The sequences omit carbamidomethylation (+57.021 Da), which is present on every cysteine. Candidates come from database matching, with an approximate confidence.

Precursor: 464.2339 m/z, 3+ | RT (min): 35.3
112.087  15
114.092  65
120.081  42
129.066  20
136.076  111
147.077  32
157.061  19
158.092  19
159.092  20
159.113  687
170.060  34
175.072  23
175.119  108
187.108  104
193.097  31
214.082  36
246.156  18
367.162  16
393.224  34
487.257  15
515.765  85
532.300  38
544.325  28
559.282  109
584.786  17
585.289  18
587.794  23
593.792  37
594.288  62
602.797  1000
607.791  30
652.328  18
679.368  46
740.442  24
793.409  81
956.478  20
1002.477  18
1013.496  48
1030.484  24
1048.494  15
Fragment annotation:
| m/z | ion |
|---|---|
| 175.12 | y1 |
| 246.16 | y2 |
| 393.22 | y3 |
| 487.26 | y7^2 |
| 515.77 | y8^2 |
| 559.28 | y9^2 |
| 602.80 | y10^2 |
| 652.33 | y11^2 |
| 187.11 | b2 |
| 158.09 | y1-NH3 |
| 532.30 | y4-NH3 |
| 679.37 | y5-NH3 |
| 793.41 | y6-NH3 |
| 956.48 | y7-NH3 |
| 1013.50 | y8-NH3 |
| 593.79 | y10-H2O^2 |
| 594.29 | y10-NH3^2 |
| 159.11 | a2 |
| 147.08 | internal SS-CO |
| 157.06 | internal SS-H2O |
| 175.07 | internal SS |
| 112.09 | imm. R-NH3 |
| 120.08 | imm. F |
| 136.08 | imm. Y |
Ranked matches: {"SVSSGYNFRFAR": "99%"}
Elemental formula: C62H91N19O18 | Theoretical neutral mass: 1389.6789 Da | Mass error: +0.7 ppm | Intensity explained: 87% | Backbone bonds with an ion: 8 of 11 | Protein: P2X purinoceptor 5 (P2RX5, Q93086) | Stretches of unproven order: Y6-R9

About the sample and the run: Organism of origin: Homo sapiens. The digest was prepared with trypsin. The method of fragmentation was HCD.